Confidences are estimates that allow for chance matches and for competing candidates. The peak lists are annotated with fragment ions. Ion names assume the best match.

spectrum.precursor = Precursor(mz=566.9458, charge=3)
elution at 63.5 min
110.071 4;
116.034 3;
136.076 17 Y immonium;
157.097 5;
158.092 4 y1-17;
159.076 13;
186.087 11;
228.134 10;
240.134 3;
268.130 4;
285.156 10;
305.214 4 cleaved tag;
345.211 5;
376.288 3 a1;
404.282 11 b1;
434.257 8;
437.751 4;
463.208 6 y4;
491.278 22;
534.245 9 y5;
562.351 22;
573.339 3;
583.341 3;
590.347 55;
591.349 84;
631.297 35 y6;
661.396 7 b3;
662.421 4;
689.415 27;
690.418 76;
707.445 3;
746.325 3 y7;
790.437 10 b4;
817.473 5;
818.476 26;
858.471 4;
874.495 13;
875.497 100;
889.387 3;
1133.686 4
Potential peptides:
* [+304.2071]-VWAEYDPAAC[+57.0215]GR - 99%
Mods: a TMTpro tag on the N-terminus and carbamidomethylation on C10
Precursor error: -0.0 ppm

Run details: Sample from Rattus norvegicus. Digestion was done with trypsin. Analysis was carried out on Q Exactive HF.